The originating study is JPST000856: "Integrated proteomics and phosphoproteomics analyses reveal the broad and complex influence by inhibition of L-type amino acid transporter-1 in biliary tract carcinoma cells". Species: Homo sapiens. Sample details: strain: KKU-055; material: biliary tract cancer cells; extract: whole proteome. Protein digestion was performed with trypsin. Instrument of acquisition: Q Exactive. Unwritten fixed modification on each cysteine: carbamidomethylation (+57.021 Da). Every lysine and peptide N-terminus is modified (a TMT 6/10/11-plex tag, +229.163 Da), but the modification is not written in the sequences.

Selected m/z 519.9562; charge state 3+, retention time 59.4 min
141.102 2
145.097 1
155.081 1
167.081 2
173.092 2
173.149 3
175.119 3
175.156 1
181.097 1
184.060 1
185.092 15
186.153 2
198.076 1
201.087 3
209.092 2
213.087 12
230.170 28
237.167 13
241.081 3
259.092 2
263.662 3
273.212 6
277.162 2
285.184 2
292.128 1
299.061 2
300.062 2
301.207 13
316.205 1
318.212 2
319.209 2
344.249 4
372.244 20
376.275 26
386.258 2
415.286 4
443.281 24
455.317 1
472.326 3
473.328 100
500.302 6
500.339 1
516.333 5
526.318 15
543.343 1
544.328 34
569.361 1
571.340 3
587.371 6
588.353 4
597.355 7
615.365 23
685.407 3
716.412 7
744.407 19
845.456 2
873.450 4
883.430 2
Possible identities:
1. AAATAEEPDPK (99%)
Calculated mass: 1556.8452 Da | Precursor error: +1.0 ppm | Taxon: Homo sapiens
Marked peaks:
141.102 2 ?
145.097 1 int. AT-CO
155.081 1 int. AT-H2O
167.081 2 ?
173.092 2 int. AT
173.149 3 ?
175.119 3 ?
175.156 1 ?
181.097 1 ?
184.060 1 ?
185.092 15 int. PD-CO
186.153 2 ?
198.076 1 ?
201.087 3 int. AE
209.092 2 ?
213.087 12 int. PD
230.170 28 tag ion
237.167 13 y2²⁺
241.081 3 int. EE-H2O
259.092 2 int. EE
263.662 3 ?
273.212 6 a1
277.162 2 ?
285.184 2 ?
292.128 1 ?
299.061 2 ?
300.062 2 ?
301.207 13 b1
316.205 1 ?
318.212 2 ?
319.209 2 ?
344.249 4 a2
372.244 20 b2
376.275 26 y1
386.258 2 ?
415.286 4 a3
443.281 24 b3
455.317 1 y2-H2O
472.326 3 ?
473.328 100 y2
500.302 6 ?
500.339 1 ?
516.333 5 a4
526.318 15 b4-H2O
543.343 1 ?
544.328 34 b4
569.361 1 ?
571.340 3 ?
587.371 6 a5
588.353 4 y3
597.355 7 b5-H2O
615.365 23 b5
685.407 3 y4
716.412 7 a6
744.407 19 b6
845.456 2 a7
873.450 4 b7
883.430 2 ?